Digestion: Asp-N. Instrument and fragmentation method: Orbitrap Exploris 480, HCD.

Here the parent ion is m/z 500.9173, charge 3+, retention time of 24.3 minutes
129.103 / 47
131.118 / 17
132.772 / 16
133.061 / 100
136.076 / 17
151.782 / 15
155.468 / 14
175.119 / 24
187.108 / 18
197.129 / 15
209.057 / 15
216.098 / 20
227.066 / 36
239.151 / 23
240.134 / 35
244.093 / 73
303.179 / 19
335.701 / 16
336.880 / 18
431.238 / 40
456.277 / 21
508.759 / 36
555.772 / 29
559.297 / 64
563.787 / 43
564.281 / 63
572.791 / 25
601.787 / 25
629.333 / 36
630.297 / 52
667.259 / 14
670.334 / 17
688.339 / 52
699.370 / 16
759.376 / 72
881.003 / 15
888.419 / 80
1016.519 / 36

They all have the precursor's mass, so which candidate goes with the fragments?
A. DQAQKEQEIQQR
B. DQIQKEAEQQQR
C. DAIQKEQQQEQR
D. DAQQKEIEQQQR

Final answer: B, DQIQKEAEQQQR. Matching the b and y ions to the spectrum gives 5 for A, 12 for B, 3 for C and 5 for D.

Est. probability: 0.99
Explained peaks:
888.419 → y7
244.093 → b2
759.376 → y6
559.297 → y4
564.281 → y9-NH3^2+
688.339 → y5
563.787 → y9-H2O^2+
431.238 → y3
227.066 → b2-NH3
508.759 → y8^2+
1016.519 → y8
629.333 → y10^2+
572.791 → y9^2+
175.119 → y1
216.098 → a2
303.179 → y2
670.334 → y5-H2O